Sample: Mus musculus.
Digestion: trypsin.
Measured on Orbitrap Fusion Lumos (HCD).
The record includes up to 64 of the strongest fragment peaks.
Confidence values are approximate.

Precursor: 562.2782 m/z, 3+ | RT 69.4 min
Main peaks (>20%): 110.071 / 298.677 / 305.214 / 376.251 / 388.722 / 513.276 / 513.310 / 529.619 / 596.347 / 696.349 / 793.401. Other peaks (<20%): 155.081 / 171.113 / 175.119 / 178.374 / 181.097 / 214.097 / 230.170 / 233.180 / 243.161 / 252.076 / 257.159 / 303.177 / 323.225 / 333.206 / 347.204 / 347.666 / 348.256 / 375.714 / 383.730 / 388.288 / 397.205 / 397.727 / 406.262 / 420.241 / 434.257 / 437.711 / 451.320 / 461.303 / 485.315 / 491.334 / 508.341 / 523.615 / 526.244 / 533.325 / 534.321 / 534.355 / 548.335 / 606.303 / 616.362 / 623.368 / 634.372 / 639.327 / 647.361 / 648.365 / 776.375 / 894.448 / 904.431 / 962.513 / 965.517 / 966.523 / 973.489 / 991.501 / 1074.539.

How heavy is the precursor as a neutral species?
1683.813 Da, from (m/z − 1.00728) × 3.

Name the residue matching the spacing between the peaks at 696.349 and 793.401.
A residue mass of 97.053, that of proline (P), matches the observed gap of 97.052.

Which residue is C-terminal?
Arginine (R)

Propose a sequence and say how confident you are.
[TMTpro]-AHT[Phospho]PTPGIYMGR
Probability: 99%

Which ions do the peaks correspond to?
y1	175.119
y4	526.244
y5	639.327
y6	696.349
y7	793.401
y7++	397.205
y8	894.448
y9	991.501
b1	376.251
b2	513.310
b2++	257.159
b3++	347.666
y7-NH3	776.375
y9-H2O	973.489
y10-H3PO4	1074.539
y11-H3PO4++	606.303
b3-H3PO4	596.347
b3-H3PO4++	298.677
b4-H3PO4++	347.204
b5-H3PO4++	397.727
b5-H2O++	437.711
a1	348.256
a2	485.315
parent-H3PO4+++	529.619
int PG	155.081
int GI	171.113
imm. H	110.071
cleaved tag	305.214

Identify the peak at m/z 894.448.
m/z 894.448, ion y8, the last 8 residues (TPGIYMGR), charge 1+.

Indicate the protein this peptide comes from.
Transformer-2 protein homolog alpha (Tra2a, Q6PFR5), residues 198 to 209.

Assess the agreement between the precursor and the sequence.
The theoretical value, m/z 562.2782, yields a relative error of -0.1 ppm.

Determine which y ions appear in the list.
y1, y4, y5, y6, y7, y8 and y9.